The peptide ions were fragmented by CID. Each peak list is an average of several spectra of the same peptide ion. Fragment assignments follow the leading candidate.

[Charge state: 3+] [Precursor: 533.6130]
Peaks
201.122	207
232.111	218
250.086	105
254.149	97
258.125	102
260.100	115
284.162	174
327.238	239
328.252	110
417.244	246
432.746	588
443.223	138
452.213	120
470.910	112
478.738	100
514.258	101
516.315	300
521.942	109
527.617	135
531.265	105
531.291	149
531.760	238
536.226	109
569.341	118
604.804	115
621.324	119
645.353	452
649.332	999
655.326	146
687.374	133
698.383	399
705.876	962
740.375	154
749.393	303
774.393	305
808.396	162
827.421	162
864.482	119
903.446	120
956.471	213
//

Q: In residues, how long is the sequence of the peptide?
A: The peptide is 16 residues long.

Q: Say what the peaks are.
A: 417.244 is y3 +LER; 531.291 is y4 +N; 687.374 is y6 +GV; 956.471 is y9 +PGD; 478.738 is y9²⁺; 514.258 is y10²⁺ +A; 649.332 is y13²⁺ +GGR; 705.876 is y14²⁺ +L; 749.393 is y15²⁺ +S; 740.375 is y15-H2O²⁺; 284.162 is b3-H2O; 527.617 is precursor-H2O³⁺; 201.122 is int(SL)

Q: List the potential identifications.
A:
1) TSLGGRAPGDGVNLER - 0.99

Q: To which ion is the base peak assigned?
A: Ion: y13²⁺. m/z: 649.332. Corresponds to the last 13 residues (GGRAPGDGVNLER), charge 2+.

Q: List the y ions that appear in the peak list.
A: y3, y4, y6, y9, y10, y13, y14 and y15.

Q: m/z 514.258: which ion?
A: The peak at m/z 514.258 comes from y10²⁺, that is, the last 10 residues (APGDGVNLER), charge 2+.